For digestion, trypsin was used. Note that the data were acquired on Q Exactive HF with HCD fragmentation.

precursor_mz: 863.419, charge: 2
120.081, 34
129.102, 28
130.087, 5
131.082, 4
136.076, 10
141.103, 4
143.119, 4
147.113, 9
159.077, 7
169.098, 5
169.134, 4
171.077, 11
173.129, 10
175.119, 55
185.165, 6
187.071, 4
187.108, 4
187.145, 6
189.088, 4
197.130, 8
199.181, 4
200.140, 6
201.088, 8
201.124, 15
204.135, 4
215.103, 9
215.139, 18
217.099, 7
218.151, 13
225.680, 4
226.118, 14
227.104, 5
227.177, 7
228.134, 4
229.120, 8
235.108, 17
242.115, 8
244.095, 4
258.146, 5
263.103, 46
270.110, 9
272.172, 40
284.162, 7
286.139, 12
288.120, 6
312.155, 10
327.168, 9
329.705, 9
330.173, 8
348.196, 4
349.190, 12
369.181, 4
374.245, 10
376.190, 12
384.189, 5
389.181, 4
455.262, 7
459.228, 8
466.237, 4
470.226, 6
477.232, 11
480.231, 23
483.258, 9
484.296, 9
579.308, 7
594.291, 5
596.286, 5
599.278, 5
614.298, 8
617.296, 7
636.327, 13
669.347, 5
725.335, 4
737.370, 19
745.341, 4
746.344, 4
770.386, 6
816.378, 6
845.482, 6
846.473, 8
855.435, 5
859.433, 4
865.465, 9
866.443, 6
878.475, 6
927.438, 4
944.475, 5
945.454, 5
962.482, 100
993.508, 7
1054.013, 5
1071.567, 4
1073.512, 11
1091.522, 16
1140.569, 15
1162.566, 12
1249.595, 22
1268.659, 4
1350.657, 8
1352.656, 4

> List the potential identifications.
- FDLTSAEPQTGVMMAK, probability 0.99

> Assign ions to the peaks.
{"120.081": "imm(F)", "129.102": "y_1-H2O", "130.087": "y_1-NH3", "131.082": "internal SA-CO", "147.113": "y_1", "159.077": "internal SA", "171.077": "internal TS-H2O", "187.145": "internal LT-CO", "189.088": "internal TS", "197.130": "internal LT-H2O", "200.140": "y_2-H2O", "201.088": "internal AE", "201.124": "y_2-NH3", "215.139": "internal LT", "218.151": "y_2", "226.118": "internal PQ", "227.104": "internal EP", "229.120": "internal DL", "235.108": "a_2", "258.146": "internal TGV", "263.103": "b_2", "270.110": "internal SAE-H2O", "288.120": "internal SAE", "327.168": "internal PQT", "348.196": "a_3", "349.190": "y_3", "376.190": "b_3", "384.189": "internal PQTG", "459.228": "b_4-H2O", "477.232": "b_4", "480.231": "y_4", "483.258": "internal PQTGV", "579.308": "y_5", "614.298": "internal PQTGVM", "617.296": "b_6-H2O", "636.327": "y_6", "737.370": "y_7", "746.344": "b_7-H2O", "944.475": "y_9-H2O", "945.454": "y_9-NH3", "962.482": "y_9", "1073.512": "y_10-H2O", "1091.522": "y_10", "1162.566": "y_11", "1249.595": "y_12", "1350.657": "y_13"}

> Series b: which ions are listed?
b2, b3 and b4.